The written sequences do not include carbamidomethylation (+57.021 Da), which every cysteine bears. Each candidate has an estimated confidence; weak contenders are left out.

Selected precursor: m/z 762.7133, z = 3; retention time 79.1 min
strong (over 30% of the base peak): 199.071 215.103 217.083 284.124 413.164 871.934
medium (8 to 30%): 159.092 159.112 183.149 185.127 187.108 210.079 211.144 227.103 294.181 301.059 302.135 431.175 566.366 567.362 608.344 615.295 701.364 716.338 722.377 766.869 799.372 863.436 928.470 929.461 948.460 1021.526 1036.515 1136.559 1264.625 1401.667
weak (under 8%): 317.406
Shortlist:
1. [Formyl]-SVSELPIMHQDWLNGKEFK (likely, 65%)
2. S[Formyl]VSELPIMHQDWLNGKEFK (unlikely, 20%)
3. another sequence or form (unlikely, 15%)
Neutral mass: 2285.118 Da
Identified fragments (best match):
159.092,imm(W)
183.149,int(LP-CO)
187.108,a2
199.071,int(SE-H2O)
211.144,int(LP)
215.103,b2
217.083,int(SE)
284.124,b3-H2O
294.181,y2
302.135,b3
413.164,b4-H2O
431.175,b4
608.344,y5
722.377,y6
766.869,y12++
863.436,y14-NH3++
871.934,y14++
928.470,y15++
1036.515,y17++
1136.559,y9
1264.625,y10
1401.667,y11

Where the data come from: The sample was taken from Mus musculus. Protease: trypsin. Note that the data were acquired on Q Exactive HF with HCD fragmentation.